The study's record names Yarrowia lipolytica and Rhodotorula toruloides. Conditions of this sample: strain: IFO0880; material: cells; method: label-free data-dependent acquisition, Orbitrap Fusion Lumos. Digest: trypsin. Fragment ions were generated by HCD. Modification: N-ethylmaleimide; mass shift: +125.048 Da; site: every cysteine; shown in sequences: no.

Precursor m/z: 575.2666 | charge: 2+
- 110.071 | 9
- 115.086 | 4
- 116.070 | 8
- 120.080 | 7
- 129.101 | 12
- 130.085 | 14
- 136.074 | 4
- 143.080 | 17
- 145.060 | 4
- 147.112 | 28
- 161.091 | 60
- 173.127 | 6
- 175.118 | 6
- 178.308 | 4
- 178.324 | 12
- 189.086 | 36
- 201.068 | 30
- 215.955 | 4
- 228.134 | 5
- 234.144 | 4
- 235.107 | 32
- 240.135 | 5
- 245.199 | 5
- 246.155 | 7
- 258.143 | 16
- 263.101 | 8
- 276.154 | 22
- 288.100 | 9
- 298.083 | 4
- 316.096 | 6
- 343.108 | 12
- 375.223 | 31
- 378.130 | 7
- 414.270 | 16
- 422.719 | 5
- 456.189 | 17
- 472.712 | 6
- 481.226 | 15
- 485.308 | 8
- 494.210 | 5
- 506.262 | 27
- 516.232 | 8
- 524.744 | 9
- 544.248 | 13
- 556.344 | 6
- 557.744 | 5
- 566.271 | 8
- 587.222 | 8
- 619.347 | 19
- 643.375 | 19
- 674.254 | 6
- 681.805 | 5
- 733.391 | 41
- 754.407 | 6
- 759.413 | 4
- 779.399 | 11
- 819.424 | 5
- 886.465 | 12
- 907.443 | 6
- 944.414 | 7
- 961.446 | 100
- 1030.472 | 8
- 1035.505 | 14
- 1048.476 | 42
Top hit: TSCNLMVEK
Est. probability: 99%
Calculated mass: 1148.5206 Da
Precursor mass error: -1.7 ppm
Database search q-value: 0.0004
Order not shown by the fragments: none
Annotated peaks: 129.101 y1-H2O; 130.085 y1-NH3; 147.112 y1; 161.091 a2; 189.086 b2; 228.134 NL internal; 258.143 y2-H2O; 276.154 y2; 288.100 SC-CO internal; 298.083 SC-H2O internal; 316.096 SC internal; 343.108 CN internal; 375.223 y3; 456.189 CNL internal; 472.712 y7-NH3++; 481.226 y7++; 506.262 y4; 516.232 y8-NH3++; 524.744 y8++; 619.347 y5; 733.391 y6; 944.414 y7-NH3; 961.446 y7; 1030.472 y8-H2O; 1048.476 y8